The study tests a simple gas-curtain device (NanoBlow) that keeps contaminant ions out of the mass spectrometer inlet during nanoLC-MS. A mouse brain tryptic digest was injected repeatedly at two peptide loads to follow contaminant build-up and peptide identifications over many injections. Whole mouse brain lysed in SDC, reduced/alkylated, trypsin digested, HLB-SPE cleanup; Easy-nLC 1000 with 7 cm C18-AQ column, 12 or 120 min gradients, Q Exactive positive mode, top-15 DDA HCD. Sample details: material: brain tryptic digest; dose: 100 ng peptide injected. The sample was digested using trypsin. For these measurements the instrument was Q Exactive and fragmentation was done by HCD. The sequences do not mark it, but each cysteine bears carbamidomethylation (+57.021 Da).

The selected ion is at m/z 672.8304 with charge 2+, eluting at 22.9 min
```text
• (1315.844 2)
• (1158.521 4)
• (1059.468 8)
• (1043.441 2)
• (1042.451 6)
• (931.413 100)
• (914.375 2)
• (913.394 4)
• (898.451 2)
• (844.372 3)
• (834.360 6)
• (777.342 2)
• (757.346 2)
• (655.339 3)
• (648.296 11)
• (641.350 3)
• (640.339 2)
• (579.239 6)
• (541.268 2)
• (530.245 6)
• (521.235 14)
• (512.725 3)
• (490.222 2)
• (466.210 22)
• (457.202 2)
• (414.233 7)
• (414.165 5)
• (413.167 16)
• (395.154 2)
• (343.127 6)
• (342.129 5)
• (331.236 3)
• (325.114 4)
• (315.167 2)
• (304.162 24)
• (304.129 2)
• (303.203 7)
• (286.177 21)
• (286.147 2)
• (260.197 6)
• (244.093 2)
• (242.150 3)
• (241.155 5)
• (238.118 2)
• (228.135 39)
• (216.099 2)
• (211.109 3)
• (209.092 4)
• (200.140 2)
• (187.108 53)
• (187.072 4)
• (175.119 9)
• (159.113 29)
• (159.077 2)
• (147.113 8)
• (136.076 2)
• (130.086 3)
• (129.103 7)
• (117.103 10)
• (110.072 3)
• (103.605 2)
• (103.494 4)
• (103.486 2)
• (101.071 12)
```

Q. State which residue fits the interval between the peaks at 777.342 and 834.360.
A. Subtraction gives 57.018, which matches the residue mass of glycine (G) (57.021).

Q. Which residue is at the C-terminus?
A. That is arginine (R).

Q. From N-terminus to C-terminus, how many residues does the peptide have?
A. A total of 13 residues.

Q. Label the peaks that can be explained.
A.
ion	m/z
immonium Q	101.07
internal-GT	159.08
a2	159.11
y1	175.12
internal-GE	187.07
b2	187.11
internal-VQ-CO	200.14
internal-VQ	228.14
internal-GEG	244.09
b3	286.18
y2	304.16
b4	414.23
y9-H2O^2+	457.20
y9^2+	466.21
y4	490.22
y10-H2O^2+	521.24
y6	648.30
y7	777.34
y8	834.36
y9-H2O	913.39
y9	931.41
y10-NH3	1042.45
y10	1059.47

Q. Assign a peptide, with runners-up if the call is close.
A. SVVQPGEGTADER - 0.99

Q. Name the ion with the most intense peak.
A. The m/z 931.413 peak is y9, meaning the last 9 residues (PGEGTADER), charge 1+.

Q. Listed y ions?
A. y1, y2, y4, y6, y7, y8, y9 and y10.

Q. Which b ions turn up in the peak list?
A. b2, b3 and b4.